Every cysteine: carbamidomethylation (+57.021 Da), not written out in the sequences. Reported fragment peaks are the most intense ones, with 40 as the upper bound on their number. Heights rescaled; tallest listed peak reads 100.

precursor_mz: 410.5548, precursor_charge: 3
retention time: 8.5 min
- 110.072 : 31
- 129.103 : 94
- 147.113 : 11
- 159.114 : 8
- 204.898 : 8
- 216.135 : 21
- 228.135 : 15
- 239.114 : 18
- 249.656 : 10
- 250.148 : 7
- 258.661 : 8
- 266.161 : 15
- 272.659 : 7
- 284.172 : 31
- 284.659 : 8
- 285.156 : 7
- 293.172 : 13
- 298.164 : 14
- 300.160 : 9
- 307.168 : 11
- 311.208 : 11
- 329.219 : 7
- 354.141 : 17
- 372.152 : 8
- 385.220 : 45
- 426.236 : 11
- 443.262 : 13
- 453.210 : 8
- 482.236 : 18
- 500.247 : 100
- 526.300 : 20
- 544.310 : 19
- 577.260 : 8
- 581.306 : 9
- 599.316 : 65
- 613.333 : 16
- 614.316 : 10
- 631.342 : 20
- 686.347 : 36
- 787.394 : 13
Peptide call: SKLNTSVDTHK
Confidence: firm
Modified residues: none; Calculated mass: 1228.6412 Da; Precursor mass error: +1.1 ppm; Cleavages seen: 9 of 10; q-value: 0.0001; Source protein: Probable JmjC domain-containing histone demethylation protein 2C (JMJD1C, Q15652); Protein's organism: Homo sapiens; Observed mass: 1228.643 Da; Residues the ladder does not order: S1-K2
Labelled peaks:
- y1, 147.113
- y2, 284.172
- y3, 385.220
- y4, 500.247
- y5, 599.316
- y5²⁺, 300.160
- y6, 686.347
- y7, 787.394
- b2, 216.135
- b3, 329.219
- b4, 443.262
- b5, 544.310
- b5²⁺, 272.659
- b6, 631.342
- y1-H2O, 129.103
- y2-H2O, 266.161
- y4-H2O, 482.236
- y5-H2O, 581.306
- b3-H2O, 311.208
- b4-NH3, 426.236
- b5-H2O, 526.300
- b6-H2O, 613.333
- b6-NH3, 614.316
- b6-H2O²⁺, 307.168
- LN internal, 228.135
- TH internal, 239.114
- DTH internal, 354.141
- VDTH internal, 453.210
- H immonium, 110.072

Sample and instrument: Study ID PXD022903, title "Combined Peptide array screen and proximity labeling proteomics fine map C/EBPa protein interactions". The sample material stems from Homo sapiens. Sample details: strain: NB4; material: cells; extract: neutravidin pulldown of biotinylated proteins; method: BioID, label-free DDA, Q Exactive HF-X. Proteins were proteolysed with trypsin. Fragmentation: HCD.